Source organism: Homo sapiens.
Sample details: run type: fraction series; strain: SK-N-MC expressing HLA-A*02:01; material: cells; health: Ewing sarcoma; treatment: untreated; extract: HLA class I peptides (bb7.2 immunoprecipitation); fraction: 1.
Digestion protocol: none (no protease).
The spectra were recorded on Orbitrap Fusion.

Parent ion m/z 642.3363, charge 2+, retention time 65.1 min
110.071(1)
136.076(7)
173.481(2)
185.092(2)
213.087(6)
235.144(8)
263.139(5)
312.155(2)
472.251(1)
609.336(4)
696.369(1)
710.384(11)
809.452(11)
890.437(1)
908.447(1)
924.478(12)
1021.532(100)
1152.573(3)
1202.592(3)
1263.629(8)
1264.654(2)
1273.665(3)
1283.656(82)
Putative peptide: YVPDVTGRYTI
Assignment confidence: near certain
PTMs: none
Molecular formula: C59H90N14O18
Mass error: +1.8 ppm
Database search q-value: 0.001
Residues the ladder does not order: Y1-V2, G7-T10
Peaks accounted for:
110.071(1) [none]
136.076(7) [imm. Y]
173.481(2) [none]
185.092(2) [int(PD-CO)]
213.087(6) [int(PD)]
235.144(8) [a2]
263.139(5) [b2]
312.155(2) [int(VPD)]
472.251(1) [none]
609.336(4) [y5]
696.369(1) [none]
710.384(11) [y6]
809.452(11) [y7]
890.437(1) [none]
908.447(1) [none]
924.478(12) [y8]
1021.532(100) [y9]
1152.573(3) [b10]
1202.592(3) [none]
1263.629(8) [none]
1264.654(2) [none]
1273.665(3) [none]
1283.656(82) [precursor]